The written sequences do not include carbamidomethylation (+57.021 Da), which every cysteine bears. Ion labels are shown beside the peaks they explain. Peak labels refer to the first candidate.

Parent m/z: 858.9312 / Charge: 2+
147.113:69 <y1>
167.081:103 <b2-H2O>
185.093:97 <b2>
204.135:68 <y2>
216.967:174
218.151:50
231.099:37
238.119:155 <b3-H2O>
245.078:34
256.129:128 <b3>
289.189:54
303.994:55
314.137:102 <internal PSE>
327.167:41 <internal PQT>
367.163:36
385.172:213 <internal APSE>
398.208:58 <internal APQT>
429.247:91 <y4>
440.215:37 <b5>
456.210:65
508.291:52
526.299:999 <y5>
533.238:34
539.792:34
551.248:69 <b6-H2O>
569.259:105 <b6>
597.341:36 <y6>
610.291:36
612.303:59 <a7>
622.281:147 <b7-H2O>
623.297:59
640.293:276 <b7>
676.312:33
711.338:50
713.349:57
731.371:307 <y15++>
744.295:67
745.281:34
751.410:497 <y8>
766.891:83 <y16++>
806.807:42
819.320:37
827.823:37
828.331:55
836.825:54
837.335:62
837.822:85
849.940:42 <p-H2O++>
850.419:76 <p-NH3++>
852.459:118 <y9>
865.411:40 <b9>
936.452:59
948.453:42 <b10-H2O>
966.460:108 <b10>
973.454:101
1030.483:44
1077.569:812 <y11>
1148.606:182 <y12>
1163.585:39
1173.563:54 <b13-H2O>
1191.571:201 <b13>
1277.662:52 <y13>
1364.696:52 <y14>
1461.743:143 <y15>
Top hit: PSAPSEAPQTPGAPPQGK - confident, 99%
Elemental formula: C74H117N21O26
Calculated mass: 1715.8479 Da
Cleavages seen: 13 of 17
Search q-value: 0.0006
Protein's organism: Bos taurus
Measured neutral mass: 1715.848 Da
Order not shown by the fragments: P1-S2, P8-Q9, P11-G12, P15-Q16

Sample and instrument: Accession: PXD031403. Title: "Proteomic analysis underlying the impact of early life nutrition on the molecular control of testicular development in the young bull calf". Source organism: Bos taurus. The sample: material: testes parenchyma. Protein cleavage by trypsin. Fragment spectra were generated by HCD and measured on Q Exactive.